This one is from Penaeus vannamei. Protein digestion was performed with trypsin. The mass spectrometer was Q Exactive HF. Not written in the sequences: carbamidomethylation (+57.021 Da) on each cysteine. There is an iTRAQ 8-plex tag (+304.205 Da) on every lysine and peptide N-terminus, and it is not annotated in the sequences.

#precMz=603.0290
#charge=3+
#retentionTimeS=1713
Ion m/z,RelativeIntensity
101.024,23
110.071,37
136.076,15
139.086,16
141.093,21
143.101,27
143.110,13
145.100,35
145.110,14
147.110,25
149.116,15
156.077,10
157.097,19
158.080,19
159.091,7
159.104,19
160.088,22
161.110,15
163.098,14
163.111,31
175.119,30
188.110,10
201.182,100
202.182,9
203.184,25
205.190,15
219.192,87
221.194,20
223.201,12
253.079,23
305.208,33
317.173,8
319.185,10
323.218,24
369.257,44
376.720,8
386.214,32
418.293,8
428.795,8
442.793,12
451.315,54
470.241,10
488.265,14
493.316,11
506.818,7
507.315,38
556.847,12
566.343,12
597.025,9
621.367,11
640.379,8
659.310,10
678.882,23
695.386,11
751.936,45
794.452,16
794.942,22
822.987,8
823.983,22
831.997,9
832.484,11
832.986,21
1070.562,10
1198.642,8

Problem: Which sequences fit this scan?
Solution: KFEVEDK (0.99)

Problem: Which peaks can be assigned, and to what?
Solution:
| m/z | ion |
|---|---|
| 369.257 | b1^2 |
| 442.793 | b2^2 |
| 451.315 | y1 |
| 507.315 | b3^2 |
| 556.847 | b4^2 |
| 566.343 | y2 |
| 597.025 | prec-18^3 |
| 621.367 | b5^2 |
| 678.882 | b6^2 |
| 695.386 | y3 |
| 794.452 | y4 |
| 1070.562 | y6 |

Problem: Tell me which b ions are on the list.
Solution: b1, b2, b3, b4, b5 and b6.

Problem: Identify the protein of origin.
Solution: ubiquitinyl hydrolase 1 (C7M84_012369, A0A423SYU4), residues 455 to 461.